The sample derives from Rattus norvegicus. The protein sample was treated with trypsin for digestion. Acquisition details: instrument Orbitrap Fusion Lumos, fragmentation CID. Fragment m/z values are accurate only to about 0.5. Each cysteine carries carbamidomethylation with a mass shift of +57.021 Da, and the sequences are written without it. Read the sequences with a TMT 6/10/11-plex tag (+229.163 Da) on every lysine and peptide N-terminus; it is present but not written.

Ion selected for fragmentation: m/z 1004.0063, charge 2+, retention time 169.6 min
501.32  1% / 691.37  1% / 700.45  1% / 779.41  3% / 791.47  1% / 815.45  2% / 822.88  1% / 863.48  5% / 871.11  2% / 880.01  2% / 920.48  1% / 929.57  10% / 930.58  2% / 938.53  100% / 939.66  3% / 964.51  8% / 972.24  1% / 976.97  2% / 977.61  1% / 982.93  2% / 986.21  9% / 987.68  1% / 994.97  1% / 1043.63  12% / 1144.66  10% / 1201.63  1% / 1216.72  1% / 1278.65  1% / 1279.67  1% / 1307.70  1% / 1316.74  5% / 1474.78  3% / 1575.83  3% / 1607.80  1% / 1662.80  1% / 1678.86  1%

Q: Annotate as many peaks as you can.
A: y7+ (691.37); y9+ (863.48); y10+ (964.51); b5+ (700.45); b6+ (815.45); b8+ (1043.63); b9+ (1144.66); b10+ (1201.63); b11+ (1316.74); b13+ (1474.78); b14+ (1575.83)

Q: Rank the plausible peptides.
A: VATAQDDITGDGTTSNVL
Certainty: 99%

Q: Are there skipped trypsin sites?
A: No missed sites.

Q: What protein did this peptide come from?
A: T-complex protein 1 subunit zeta (Cct6a, F7ELS2), residues 80 to 97.